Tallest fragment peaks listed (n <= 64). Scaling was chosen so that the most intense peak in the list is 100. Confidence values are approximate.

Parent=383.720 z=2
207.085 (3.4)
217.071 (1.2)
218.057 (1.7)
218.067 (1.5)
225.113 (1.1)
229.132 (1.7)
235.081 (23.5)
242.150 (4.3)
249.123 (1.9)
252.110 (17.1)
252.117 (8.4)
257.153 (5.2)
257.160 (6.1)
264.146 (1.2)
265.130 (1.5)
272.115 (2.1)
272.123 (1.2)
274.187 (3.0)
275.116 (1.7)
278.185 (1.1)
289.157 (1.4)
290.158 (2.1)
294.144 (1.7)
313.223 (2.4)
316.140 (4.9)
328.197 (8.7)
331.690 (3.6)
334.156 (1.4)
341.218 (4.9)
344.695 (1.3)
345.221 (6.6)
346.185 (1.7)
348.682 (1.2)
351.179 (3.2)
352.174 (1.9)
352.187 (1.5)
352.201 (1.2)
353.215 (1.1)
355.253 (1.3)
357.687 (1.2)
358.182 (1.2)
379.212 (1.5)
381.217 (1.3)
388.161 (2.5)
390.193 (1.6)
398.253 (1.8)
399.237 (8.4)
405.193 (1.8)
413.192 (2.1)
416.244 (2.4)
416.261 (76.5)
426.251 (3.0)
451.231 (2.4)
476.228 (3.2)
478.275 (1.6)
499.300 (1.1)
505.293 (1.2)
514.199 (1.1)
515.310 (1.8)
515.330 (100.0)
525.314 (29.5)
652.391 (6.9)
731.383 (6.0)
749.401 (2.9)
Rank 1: NHVAAVR
Confidence: 99%
Other candidates: nothing close
Modified residues: none; Molecular formula: C32H55N13O9; Share of listed intensity explained: 69%; Bond coverage: 5 of 6; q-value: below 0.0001; From protein: Sensor protein DivL (divL, Q9RQQ9); Residues: 578-584; Taxon: Caulobacter vibrioides; Residues whose order the peaks leave open: V6-R7
Fragment matches:
235.081 → b2-NH3
242.150 → int. VAA
252.110 → b2
257.160 → y2-NH3
274.187 → y2
328.197 → y3-NH3
334.156 → b3-NH3
341.218 → int. VAAV
345.221 → y3
351.179 → b3
398.253 → y4-H2O
399.237 → y4-NH3
405.193 → b4-NH3
416.261 → y4
476.228 → b5-NH3
515.330 → y5
652.391 → y6

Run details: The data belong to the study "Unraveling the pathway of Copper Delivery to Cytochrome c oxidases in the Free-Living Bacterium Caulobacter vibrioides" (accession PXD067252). Species sampled: Caulobacter vibrioides NA1000. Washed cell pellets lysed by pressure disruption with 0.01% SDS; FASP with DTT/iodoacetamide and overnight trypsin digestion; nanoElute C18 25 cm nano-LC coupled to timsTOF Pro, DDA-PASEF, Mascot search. Sample details: strain: NA1000; material: whole cells. For digestion, trypsin was used. The measurements were made on timsTOF Pro.